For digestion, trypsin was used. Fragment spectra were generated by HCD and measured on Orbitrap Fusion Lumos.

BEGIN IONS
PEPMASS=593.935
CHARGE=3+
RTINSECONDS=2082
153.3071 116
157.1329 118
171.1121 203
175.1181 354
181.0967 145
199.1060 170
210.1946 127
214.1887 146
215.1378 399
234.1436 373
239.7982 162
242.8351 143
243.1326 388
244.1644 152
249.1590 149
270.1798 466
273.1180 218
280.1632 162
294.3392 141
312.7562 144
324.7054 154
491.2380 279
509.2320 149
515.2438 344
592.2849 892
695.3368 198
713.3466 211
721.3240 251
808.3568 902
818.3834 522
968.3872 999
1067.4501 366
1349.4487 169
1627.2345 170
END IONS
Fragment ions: 171.1121 = internal PT-CO; 175.1181 = y1; 181.0967 = internal PT-H2O; 199.1060 = internal PT; 215.1378 = a2; 243.1326 = b2; 273.1180 = internal SGQ; 491.2380 = y4; 515.2438 = b5; 592.2849 = y5; 695.3368 = b7-H2O; 713.3466 = b7; 721.3240 = y6; 808.3568 = y7; 968.3872 = y8; 1067.4501 = y9
Top candidate: IESGQPTVC[Carbamidomethyl]SETC[Carbamidomethyl]VGR [0.99]
Molecular formula: C70H118N22O28S2
Monoisotopic mass: 1778.7927 Da
Explained intensity: 64%
Backbone bonds with an ion: 9 of 15
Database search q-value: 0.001
Neutral mass: 1778.783 Da
Stretches of unproven order: I1-E2, S3-Q5, P6-T7, C13-G15